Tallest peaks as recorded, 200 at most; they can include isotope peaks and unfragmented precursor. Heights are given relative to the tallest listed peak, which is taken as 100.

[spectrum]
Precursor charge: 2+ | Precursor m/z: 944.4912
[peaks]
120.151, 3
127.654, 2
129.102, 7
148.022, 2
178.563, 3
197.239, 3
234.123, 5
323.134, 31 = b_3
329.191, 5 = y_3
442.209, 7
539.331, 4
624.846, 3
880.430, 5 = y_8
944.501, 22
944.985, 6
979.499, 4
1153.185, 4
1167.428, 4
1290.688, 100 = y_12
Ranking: {"(pyro)-QPNFKPSLLGSPFYPGR": 0.90}
PTMs: cyclisation to pyroglutamate on the N-terminus
Monoisotopic mass: 1886.9679 Da
Share of listed intensity explained: 64%
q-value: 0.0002
Protein: Nuclear pore complex protein Nup153 (LOC113506133, A0A7E5WVF1)
Organism: Trichoplusia ni
Observed mass: 1886.968 Da

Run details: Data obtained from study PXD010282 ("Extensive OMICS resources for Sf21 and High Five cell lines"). The study covers Spodoptera frugiperda and Trichoplusia ni. Recorded for this sample: strain: High Five; material: cells; extract: tryptic peptides, high pH reversed-phase prefractionated; method: MaxQuant Andromeda peak list, HCD FTMS. Proteins were proteolysed with trypsin. Note that fragments of known charge are reported as if singly charged.